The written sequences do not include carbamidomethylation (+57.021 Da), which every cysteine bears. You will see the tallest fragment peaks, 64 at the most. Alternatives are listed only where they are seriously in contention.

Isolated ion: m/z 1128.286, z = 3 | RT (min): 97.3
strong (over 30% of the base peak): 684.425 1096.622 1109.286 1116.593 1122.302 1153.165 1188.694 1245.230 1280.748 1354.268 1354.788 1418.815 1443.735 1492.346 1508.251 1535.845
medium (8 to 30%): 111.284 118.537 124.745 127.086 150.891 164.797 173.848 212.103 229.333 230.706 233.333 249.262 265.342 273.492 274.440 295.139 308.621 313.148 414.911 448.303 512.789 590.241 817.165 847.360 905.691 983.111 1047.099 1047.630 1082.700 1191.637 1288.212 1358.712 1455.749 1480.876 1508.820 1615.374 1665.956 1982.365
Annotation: 684.43 y6+ | 1480.88 y14+ | 1665.96 y16+ +GK | 1047.10 y20++ | 1096.62 y21++ +V | 1153.17 y22++ +I | 1188.69 y23++ +A | 1245.23 y24++ +L | 1280.75 y25++ +A | 1354.27 y26++ +F | 1418.82 y27++ +E | 1492.35 y28++ +F | 1535.85 y29++ +S | 1109.29 y32+++ +PGT | 212.10 b3+ +GPG | 313.15 b4+ +T | 295.14 b4-H2O+ | 127.09 a2+ | 1122.30 p-H2O+++
Proposed peptides: {"GPGTSFEFALAIVEALNGKEVAAQVKAPLVLKD": "fairly high"}
Monoisotopic mass: 3381.8548 Da
Explained intensity: 51%
Cleavages seen: 15 of 32
From protein: Parkinson disease protein 7 (PARK7, Q99497)
Position in protein: 157-189
Protein's organism: Homo sapiens
Residues whose order the peaks leave open: P2-G3, E14-N17, G18-K19, E20-A27, P28-D33

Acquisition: Sampled organism(s): Homo sapiens. Frag. method: HCD.